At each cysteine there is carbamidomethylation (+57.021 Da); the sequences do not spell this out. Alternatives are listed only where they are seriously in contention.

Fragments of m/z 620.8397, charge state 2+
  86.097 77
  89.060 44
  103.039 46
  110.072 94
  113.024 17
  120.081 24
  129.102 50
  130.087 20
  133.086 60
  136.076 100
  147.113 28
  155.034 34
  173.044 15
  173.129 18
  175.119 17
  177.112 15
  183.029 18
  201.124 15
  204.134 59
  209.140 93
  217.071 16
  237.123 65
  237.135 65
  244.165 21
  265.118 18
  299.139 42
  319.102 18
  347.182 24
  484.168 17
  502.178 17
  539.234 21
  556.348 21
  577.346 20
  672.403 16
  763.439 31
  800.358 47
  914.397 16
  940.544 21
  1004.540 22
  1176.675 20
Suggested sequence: HVQLVM[+15.9949]EAIGK, probability 90%
Modifications: oxidation on M6; Elemental formula: C54H93N15O16S; Theoretical neutral mass: 1239.6645 Da; Precursor mass error: +0.2 ppm; Explained intensity: 42%; Bonds covered: 4 of 10; Observed mass: 1239.665 Da; Residues the ladder does not order: H1-V2, Q3-V5, M6-I9
Fragment annotation: 147.11 (y1), 204.13 (y2), 1004.54 (y9), 237.14 (b2), 577.35 (b5), 129.10 (y1-H2O), 130.09 (y1-NH3), 940.54 (y9-CH4SO), 347.18 (b3-H2O), 209.14 (a2), 86.10 (immonium L/I), 110.07 (immonium H)

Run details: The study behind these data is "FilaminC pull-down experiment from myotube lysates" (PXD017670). Organisms in this study: Homo sapiens and Mus musculus. Conditions of this sample: strain: C2 myotubes; material: myotube lysate pull-down eluate (gel band). Protein cleavage by trypsin. Data were collected on Q Exactive. Where isotope peaks gave a fragment's charge, it was converted to its singly charged m/z.